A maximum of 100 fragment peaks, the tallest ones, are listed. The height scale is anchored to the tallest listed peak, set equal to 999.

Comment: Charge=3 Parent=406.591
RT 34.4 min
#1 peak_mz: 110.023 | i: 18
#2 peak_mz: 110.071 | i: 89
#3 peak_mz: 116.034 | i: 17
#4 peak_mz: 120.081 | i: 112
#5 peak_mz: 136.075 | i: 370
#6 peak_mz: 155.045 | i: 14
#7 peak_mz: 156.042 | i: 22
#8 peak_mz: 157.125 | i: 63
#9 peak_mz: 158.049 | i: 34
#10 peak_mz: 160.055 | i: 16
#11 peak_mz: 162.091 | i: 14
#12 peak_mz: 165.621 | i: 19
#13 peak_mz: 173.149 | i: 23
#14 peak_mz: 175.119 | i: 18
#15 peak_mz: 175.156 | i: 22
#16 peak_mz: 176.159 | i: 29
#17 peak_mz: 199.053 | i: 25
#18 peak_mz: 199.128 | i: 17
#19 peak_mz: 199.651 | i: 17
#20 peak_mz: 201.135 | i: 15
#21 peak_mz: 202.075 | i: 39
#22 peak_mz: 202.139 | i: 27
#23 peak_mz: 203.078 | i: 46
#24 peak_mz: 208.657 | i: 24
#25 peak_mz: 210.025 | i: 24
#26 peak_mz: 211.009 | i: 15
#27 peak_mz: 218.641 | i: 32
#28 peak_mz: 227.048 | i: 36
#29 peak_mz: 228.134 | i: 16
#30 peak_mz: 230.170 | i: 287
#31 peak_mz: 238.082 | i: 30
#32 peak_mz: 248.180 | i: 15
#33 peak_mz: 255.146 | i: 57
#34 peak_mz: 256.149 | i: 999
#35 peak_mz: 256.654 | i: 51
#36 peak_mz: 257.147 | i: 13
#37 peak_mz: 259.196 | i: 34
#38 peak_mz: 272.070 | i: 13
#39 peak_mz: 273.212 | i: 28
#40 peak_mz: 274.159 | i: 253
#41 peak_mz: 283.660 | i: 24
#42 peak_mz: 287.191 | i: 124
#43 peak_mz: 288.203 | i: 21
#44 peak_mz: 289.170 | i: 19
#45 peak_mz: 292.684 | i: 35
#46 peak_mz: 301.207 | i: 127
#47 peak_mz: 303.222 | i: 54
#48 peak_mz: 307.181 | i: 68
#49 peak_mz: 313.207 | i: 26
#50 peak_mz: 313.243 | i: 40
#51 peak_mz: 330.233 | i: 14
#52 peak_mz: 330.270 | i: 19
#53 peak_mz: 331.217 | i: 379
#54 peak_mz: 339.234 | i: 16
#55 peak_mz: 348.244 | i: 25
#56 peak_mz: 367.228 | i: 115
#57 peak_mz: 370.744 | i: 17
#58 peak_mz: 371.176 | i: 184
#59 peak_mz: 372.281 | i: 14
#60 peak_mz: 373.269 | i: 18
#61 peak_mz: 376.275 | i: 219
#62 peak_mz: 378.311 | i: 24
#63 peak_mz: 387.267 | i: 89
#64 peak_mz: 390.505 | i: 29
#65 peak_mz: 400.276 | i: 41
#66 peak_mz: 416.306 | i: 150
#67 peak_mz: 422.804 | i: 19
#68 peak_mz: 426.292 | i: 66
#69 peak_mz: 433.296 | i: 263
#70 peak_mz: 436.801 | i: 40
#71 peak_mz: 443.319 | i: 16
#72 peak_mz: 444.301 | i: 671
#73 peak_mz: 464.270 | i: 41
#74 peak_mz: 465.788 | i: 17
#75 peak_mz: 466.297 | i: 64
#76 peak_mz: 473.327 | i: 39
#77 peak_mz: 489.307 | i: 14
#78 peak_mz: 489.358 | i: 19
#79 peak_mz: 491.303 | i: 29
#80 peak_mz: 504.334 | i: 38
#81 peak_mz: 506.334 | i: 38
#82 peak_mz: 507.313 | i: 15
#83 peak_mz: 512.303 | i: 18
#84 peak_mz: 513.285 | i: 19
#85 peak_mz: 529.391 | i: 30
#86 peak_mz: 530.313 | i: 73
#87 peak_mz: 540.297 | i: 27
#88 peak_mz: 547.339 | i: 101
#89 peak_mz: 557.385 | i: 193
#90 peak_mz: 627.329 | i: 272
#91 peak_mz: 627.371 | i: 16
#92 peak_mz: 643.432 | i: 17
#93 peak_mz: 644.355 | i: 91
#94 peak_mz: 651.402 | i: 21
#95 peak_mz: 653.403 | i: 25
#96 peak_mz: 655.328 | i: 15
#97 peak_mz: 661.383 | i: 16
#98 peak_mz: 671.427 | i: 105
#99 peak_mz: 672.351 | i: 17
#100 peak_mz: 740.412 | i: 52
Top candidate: (tmt)-TILNNGK(tmt) [99%]
PTMs: a TMT 6/10/11-plex tag on the N-terminus and a TMT 6/10/11-plex tag on K7
Share of listed intensity explained: 37%
Organism: Mus musculus
Neutral mass: 1216.751 Da
Stretches of unproven order: none
Fragment matches: 230.170 intact tag; 303.222 a1; 331.217 b1; 376.275 y1; 416.306 a2; 426.292 b2-H2O; 433.296 y2; 444.301 b2; 529.391 a3; 530.313 y3-NH3; 547.339 y3; 557.385 b3; 643.432 a4; 644.355 y4-NH3; 661.383 y4; 671.427 b4

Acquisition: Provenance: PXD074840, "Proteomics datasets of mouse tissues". Species: Mus musculus. Sample conditions: strain: C57BL/6N; sex: male and female mixed in TMT set. Digestion protease: trypsin. Fragment spectra were generated by HCD and measured on Orbitrap Exploris 240.